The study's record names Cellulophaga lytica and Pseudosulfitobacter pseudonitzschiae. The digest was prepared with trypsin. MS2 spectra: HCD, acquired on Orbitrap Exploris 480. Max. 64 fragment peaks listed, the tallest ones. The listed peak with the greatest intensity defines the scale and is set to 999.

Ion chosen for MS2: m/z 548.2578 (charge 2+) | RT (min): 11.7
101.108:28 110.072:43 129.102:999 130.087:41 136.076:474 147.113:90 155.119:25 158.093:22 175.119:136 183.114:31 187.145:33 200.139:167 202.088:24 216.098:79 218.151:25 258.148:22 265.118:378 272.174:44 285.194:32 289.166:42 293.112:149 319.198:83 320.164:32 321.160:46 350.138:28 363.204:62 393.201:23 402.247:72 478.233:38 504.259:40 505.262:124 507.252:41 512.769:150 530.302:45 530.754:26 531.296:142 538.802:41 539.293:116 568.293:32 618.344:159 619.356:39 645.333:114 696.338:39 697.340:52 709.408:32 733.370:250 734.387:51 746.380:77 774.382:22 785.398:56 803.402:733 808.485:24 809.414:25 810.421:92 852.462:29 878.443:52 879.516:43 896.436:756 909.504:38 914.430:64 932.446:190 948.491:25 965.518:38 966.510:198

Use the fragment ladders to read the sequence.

For precursor m/z 548.2578 and charge 2+: neutral mass 1094.501 Da.

The y series goes from the C-terminus, and its starting value is water plus a proton (19.018):
y1 175.119: +156.101 = R
y2 289.166: +114.047 = N
y3 402.247: +113.081 = L/I
y5 645.333: +243.086 = perhaps D + Q, or E + N, or G + W (order unknown)
y6 746.380: +101.047 = T
y7 803.402: +57.022 = G
y8 932.446: +129.044 = E
The last y ion falls 163.06 short of MH+, which corresponds to Y

The b-ion series, read from the N-terminus, with a start of 1.007 (one proton):
b2 293.112: +292.105 = perhaps E + Y (order unknown)
b3 350.138: +57.026 = G

Combined: YEGT<gap 243.086>LNR. These steps give only the mass of each gap. Mass does not tell L from I, so L stands for either.

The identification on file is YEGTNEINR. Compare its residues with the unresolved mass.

243.086 = NE (calculated 243.086)
Whole peptide: calculated 1094.499 Da, measured 1094.501.

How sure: 99%
Annotated peaks: 175.119: y1, 289.166: y2, 402.247: y3, 645.333: y5, 746.380: y6, 803.402: y7, 932.446: y8, 293.112: b2, 350.138: b3, 158.093: y1-NH3, 785.398: y7-H2O, 393.201: y7-H2O^2+, 914.430: y8-H2O, 265.118: a2, 136.076: imm. Y